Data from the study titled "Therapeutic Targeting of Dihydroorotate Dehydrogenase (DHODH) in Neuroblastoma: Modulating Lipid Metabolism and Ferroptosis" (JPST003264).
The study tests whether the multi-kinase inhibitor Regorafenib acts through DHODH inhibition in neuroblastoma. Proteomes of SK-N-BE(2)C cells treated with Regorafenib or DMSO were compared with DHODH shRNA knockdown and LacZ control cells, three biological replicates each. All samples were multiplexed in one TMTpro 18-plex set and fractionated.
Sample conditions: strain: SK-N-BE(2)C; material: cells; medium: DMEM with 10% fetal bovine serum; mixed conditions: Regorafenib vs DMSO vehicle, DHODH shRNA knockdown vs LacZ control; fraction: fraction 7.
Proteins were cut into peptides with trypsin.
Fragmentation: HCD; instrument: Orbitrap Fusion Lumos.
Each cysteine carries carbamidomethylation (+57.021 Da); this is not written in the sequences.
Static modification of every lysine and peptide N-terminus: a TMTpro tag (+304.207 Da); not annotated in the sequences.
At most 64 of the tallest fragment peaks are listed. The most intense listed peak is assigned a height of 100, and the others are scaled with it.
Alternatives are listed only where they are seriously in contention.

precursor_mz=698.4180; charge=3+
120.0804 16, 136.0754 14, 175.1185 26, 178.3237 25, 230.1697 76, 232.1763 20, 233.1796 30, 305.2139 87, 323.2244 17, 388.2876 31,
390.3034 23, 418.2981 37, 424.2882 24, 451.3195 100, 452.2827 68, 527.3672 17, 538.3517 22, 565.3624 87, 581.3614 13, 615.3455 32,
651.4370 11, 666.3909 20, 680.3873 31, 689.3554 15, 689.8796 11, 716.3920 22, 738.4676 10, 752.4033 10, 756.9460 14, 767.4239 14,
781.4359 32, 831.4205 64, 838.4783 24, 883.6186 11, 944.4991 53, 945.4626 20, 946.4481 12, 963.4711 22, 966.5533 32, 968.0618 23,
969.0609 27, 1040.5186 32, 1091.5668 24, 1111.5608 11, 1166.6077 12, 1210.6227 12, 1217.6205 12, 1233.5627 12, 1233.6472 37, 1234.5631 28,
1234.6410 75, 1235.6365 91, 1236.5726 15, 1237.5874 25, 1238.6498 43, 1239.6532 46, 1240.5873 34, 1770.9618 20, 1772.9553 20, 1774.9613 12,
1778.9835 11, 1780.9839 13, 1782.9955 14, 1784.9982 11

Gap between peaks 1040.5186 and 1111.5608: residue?
The peaks are 71.0422 apart, matching alanine (A) with residue mass 71.0371.

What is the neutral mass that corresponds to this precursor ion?
Applying (m/z − 1.00728) × 3 yields 2092.232 Da.

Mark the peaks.
451.3195 y1, 883.6186 y2, 527.3672 y4++, 756.9460 y9++, 838.4783 y10++, 418.2981 b1, 581.3614 b2, 767.4239 b4, 1040.5186 b7, 1111.5608 b8, 1210.6227 b9, 390.3034 a1, 136.0754 immonium Y, 305.2139 intact tag

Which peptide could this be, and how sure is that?
IYGESADAVKK, probability 99%

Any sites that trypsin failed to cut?
Yes, 1: after K10.